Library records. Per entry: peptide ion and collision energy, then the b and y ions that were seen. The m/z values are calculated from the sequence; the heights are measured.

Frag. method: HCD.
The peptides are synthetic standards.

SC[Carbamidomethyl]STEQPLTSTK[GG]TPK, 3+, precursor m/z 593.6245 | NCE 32
• 147.113 | 3 "y(1)"
• 244.166 | 18 "y(2)"
• 248.070 | 32 "b(2)"
• 294.179 | 4 "y(4)^2"
• 335.102 | 5 "b(3)"
• 344.703 | 2 "y(5)^2"
• 345.213 | 13 "y(3)"
• 388.219 | 3 "y(6)^2"
• 436.150 | 3 "b(4)"
• 438.743 | 2 "y(7)^2"
• 543.811 | 23 "y(9)^2"
• 565.192 | 13 "b(5)"
• 587.351 | 10 "y(4)"
• 688.399 | 18 "y(5)"
• 693.251 | 42 "b(6)"
• 775.431 | 49 "y(6)"
• 790.304 | 7 "b(7)"
• 876.479 | 100 "y(7)"
• 903.388 | 2 "b(8)"
• 989.563 | 14 "y(8)"
• 1086.615 | 49 "y(9)"

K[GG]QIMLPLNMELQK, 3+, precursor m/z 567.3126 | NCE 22
• 147.113 | 8 "y(1)"
• 275.171 | 4 "y(2)"
• 308.168 | 5 "b(4)^2"
• 324.673 | 1 "y(5)^2"
• 364.710 | 9 "b(5)^2"
• 371.204 | 6 "b(2)"
• 381.694 | 4 "y(6)^2"
• 388.255 | 6 "y(3)"
• 413.236 | 36 "b(6)^2"
• 469.778 | 5 "b(7)^2"
• 484.288 | 11 "b(3)"
• 486.763 | 84 "y(8)^2"
• 517.298 | 14 "y(4)"
• 526.800 | 3 "b(8)^2"
• 543.305 | 5 "y(9)^2"
• 615.328 | 49 "b(4)"
• 648.339 | 19 "y(5)"
• 713.383 | 4 "b(11)^2"
• 728.412 | 100 "b(5)"
• 762.381 | 67 "y(6)"
• 825.465 | 2 "b(6)"
• 875.466 | 13 "y(7)"
• 938.549 | 5 "b(7)"
• 972.518 | 29 "y(8)"
• 1052.592 | 2 "b(8)"
• 1085.602 | 1 "y(9)"

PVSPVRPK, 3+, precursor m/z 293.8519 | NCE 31
• 147.113 | 10 "y(1)"
• 197.128 | 20 "b(2)"
• 244.166 | 13 "y(2)"
• 284.160 | 21 "b(3)"
• 298.698 | 100 "y(5)^2"
• 318.695 | 2 "b(6)^2"
• 342.214 | 12 "y(6)^2"
• 381.213 | 2 "b(4)"
• 400.267 | 25 "y(3)"
• 499.335 | 62 "y(4)"
• 596.388 | 74 "y(5)"
• 636.383 | 2 "b(6)"
• 683.420 | 31 "y(6)"

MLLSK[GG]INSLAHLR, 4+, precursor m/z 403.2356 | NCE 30
• 175.119 | 18 "y(1)"
• 213.135 | 15 "y(3)^2"
• 245.132 | 39 "b(2)"
• 248.653 | 18 "y(4)^2"
• 288.203 | 22 "y(2)"
• 305.195 | 7 "y(5)^2"
• 348.711 | 19 "y(6)^2"
• 358.216 | 6 "b(3)"
• 405.733 | 25 "y(7)^2"
• 425.262 | 56 "y(3)"
• 455.937 | 12 "y(11)^3"
• 462.275 | 25 "y(8)^2"
• 479.275 | 4 "b(12)^3"
• 496.299 | 100 "y(4)"
• 583.344 | 13 "y(9)^2"
• 609.383 | 25 "y(5)"
• 626.860 | 40 "y(10)^2"
• 683.402 | 9 "y(11)^2"
• 696.415 | 43 "y(6)"
• 810.458 | 62 "y(7)"
• 923.542 | 40 "y(8)"

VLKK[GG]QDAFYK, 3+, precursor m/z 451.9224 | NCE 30
• 147.113 | 51 "y(1)"
• 213.160 | 17 "b(2)"
• 310.176 | 54 "y(2)"
• 457.245 | 19 "y(3)"
• 507.256 | 8 "y(7)^2"
• 528.282 | 35 "y(4)"
• 571.304 | 100 "y(8)^2"
• 627.846 | 86 "y(9)^2"
• 643.309 | 23 "y(5)"
• 771.367 | 20 "y(6)"
• 1013.505 | 24 "y(7)"

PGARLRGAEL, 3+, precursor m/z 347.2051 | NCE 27
• 132.102 | 11 "y(1)"
• 326.206 | 3 "b(6)^2"
• 354.717 | 2 "b(7)^2"
• 382.220 | 2 "b(4)"
• 390.235 | 6 "b(8)^2"
• 443.267 | 6 "y(8)^2"
• 454.757 | 47 "b(9)^2"
• 471.778 | 100 "y(9)^2"
• 658.388 | 2 "y(6)"

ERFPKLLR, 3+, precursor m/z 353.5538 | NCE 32
• 175.119 | 47 "y(1)"
• 201.147 | 2 "y(3)^2"
• 286.151 | 61 "b(2)"
• 288.203 | 52 "y(2)"
• 313.721 | 6 "y(5)^2"
• 386.229 | 4 "b(6)^2"
• 401.287 | 100 "y(3)"
• 433.219 | 57 "b(3)"
• 529.382 | 22 "y(4)"
• 626.435 | 5 "y(5)"
• 658.367 | 12 "b(5)"

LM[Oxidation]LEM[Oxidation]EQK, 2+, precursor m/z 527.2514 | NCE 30
• 147.113 | 9 "y(1)"
• 261.127 | 43 "b(2)"
• 275.171 | 9 "y(2)"
• 374.211 | 6 "b(3)"
• 397.192 | 3 "y(6)^2"
• 404.214 | 3 "y(3)"
• 470.709 | 19 "y(7)^2"
• 503.253 | 2 "b(4)"
• 551.249 | 12 "y(4)"
• 680.292 | 25 "y(5)"
• 779.331 | 2 "b(6)"
• 793.376 | 100 "y(6)"
• 940.411 | 19 "y(7)"

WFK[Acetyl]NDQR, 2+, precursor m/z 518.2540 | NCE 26
• 175.119 | 7 "y(1)"
• 303.178 | 61 "y(2)"
• 334.155 | 13 "b(2)"
• 351.680 | 6 "y(5)^2"
• 418.204 | 6 "y(3)"
• 425.214 | 14 "y(6)^2"
• 504.261 | 15 "b(3)"
• 532.247 | 37 "y(4)"
• 702.353 | 100 "y(5)"
• 733.330 | 8 "b(5)"
• 849.421 | 65 "y(6)"

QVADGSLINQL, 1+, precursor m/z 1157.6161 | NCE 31
• 228.134 | 43 "b(2)"
• 260.160 | 35 "y(2)"
• 374.203 | 60 "y(3)"
• 558.252 | 55 "b(6)"
• 671.336 | 100 "b(7)"
• 784.420 | 62 "b(8)"
• 898.463 | 43 "b(9)"

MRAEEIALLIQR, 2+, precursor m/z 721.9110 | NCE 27
• 175.119 | 67 "y(1)"
• 288.149 | 33 "b(2)"
• 359.186 | 7 "b(3)"
• 401.200 | 12 "b(7)^2"
• 416.262 | 14 "y(3)"
• 457.742 | 13 "b(8)^2"
• 488.229 | 39 "b(4)"
• 529.346 | 17 "y(4)"
• 578.340 | 15 "y(10)^2"
• 617.271 | 33 "b(5)"
• 642.430 | 18 "y(5)"
• 656.391 | 15 "y(11)^2"
• 713.467 | 19 "y(6)"
• 730.355 | 10 "b(6)"
• 801.392 | 17 "b(7)"
• 826.551 | 62 "y(7)"
• 914.476 | 42 "b(8)"
• 955.594 | 41 "y(8)"
• 1027.560 | 62 "b(9)"
• 1084.636 | 23 "y(9)"
• 1140.645 | 53 "b(10)"
• 1155.673 | 100 "y(10)"
• 1268.703 | 55 "b(11)"

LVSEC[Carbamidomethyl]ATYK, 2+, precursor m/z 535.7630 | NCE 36
• 147.113 | 15 "y(1)"
• 213.160 | 23 "b(2)"
• 310.176 | 23 "y(2)"
• 411.224 | 28 "y(3)"
• 482.261 | 12 "y(4)"
• 642.292 | 28 "y(5)"
• 771.334 | 13 "y(6)"
• 858.366 | 100 "y(7)"
• 957.435 | 16 "y(8)"

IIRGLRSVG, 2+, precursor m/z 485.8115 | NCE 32
• 175.108 | 14 "y(2)"
• 227.175 | 29 "b(2)"
• 262.140 | 4 "y(3)"
• 266.166 | 3 "y(5)^2"
• 355.245 | 81 "b(6)^2"
• 372.727 | 29 "y(7)^2"
• 383.277 | 27 "b(3)"
• 398.761 | 62 "b(7)^2"
• 418.241 | 8 "y(4)"
• 429.269 | 27 "y(8)^2"
• 440.298 | 8 "b(4)"
• 448.295 | 39 "b(8)^2"
• 531.325 | 6 "y(5)"
• 553.382 | 11 "b(5)"
• 588.346 | 100 "y(6)"
• 744.448 | 8 "y(7)"